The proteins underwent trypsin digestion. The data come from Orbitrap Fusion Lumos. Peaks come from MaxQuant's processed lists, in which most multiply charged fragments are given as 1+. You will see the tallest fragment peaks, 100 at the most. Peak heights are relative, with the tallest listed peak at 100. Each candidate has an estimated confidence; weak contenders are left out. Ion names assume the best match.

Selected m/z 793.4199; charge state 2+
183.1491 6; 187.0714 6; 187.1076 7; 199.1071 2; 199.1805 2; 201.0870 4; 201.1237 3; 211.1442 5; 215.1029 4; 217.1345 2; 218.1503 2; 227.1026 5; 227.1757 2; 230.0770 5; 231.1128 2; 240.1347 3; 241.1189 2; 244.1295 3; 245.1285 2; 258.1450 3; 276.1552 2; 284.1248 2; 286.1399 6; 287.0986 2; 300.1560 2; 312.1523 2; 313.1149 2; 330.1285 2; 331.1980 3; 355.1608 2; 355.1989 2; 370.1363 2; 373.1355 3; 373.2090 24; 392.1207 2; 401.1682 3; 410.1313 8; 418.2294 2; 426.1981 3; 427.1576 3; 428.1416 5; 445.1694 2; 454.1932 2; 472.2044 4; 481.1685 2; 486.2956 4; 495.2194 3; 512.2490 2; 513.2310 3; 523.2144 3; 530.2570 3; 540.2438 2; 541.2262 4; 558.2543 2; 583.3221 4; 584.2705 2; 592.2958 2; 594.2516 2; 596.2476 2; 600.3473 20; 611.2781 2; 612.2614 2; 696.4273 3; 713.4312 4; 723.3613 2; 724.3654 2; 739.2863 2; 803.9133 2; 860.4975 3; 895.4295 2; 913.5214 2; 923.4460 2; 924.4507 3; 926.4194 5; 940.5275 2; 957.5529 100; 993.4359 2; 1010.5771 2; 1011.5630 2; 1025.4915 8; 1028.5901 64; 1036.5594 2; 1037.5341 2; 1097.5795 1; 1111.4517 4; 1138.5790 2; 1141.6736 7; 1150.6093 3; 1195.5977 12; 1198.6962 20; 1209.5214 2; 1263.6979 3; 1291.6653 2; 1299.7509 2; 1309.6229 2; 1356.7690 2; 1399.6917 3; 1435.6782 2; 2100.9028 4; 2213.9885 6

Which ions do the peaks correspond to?
183.1491  internal LP-CO
211.1442  internal LP
217.1345  internal PF-CO
230.0770  b2
245.1285  internal PF
287.0986  b3
370.1363  b4-H2O
427.1576  b5-H2O
428.1416  b5-NH3
445.1694  b5
530.2570  a6
540.2438  b6-H2O
541.2262  b6-NH3
558.2543  b6
583.3221  y5-NH3
600.3473  y5
611.2781  b7-H2O
612.2614  b7-NH3
713.4312  y6
860.4975  y7
940.5275  y8-NH3
957.5529  y8
1010.5771  y9-H2O
1011.5630  y9-NH3
1028.5901  y9
1141.6736  y10
1198.6962  y11
1299.7509  y12
1356.7690  y13

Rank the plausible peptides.
DNGTGIAPFLPNTIR, high

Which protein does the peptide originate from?
Lysophosphatidic acid:oleoyl-CoA acyltransferase 1 (LOA1, Q06508), residues 9 to 23.

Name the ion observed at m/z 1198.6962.
The signal at m/z 1198.6962 corresponds to y11, namely the last 11 residues (GIAPFLPNTIR), charge 1+.

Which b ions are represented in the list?
b2, b3, b5 and b6.